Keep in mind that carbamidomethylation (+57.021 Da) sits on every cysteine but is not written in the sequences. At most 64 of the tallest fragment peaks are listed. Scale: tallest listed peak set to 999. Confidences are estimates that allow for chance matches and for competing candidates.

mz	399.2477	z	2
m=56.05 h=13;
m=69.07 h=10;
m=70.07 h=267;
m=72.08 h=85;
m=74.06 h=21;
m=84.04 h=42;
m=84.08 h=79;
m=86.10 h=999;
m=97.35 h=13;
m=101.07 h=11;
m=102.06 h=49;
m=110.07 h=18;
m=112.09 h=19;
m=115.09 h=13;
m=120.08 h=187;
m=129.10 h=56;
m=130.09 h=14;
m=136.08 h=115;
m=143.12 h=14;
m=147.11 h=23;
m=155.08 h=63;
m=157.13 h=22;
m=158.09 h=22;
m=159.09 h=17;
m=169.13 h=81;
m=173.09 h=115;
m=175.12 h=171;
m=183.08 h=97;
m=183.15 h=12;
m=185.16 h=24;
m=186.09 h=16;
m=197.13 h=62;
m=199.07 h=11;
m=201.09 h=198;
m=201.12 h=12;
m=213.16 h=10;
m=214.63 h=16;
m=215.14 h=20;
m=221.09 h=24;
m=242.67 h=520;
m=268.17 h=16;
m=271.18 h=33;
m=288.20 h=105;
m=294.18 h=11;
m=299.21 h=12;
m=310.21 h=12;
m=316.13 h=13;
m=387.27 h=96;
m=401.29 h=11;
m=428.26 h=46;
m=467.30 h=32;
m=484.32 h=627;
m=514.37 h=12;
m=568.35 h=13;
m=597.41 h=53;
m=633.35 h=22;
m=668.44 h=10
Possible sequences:
* EALPVIR [50%]
* EALPVLR [50%]
Observed mass: 796.481 Da
Explained peaks for the leading candidate: 70.07 imm P | 72.08 imm V | 84.04 imm E-H2O | 86.10 imm L/I | 102.06 a1 | 112.09 imm R-NH3 | 158.09 y1-NH3 | 169.13 int. PV-CO | 173.09 a2 | 175.12 y1 | 183.08 b2-H2O | 185.16 int. VI-CO | 197.13 int. PV | 201.09 b2 | 213.16 int. VI | 242.67 y4^2 | 271.18 y2-NH3 | 288.20 y2 | 299.21 y5^2 | 310.21 int. LPV | 387.27 y3 | 467.30 y4-NH3 | 484.32 y4 | 597.41 y5

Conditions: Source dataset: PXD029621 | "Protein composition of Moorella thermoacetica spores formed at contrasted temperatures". In terms of species, the sample is from Moorella thermoacetica ATCC 39073. The sample: strain: ATCC 39073; material: spores; treatment: sporulation at 55 °C; medium: meat liver agar; extract: total spore protein extract. Digestion enzyme: trypsin. MS2 spectra: HCD, acquired on Exactive Plus.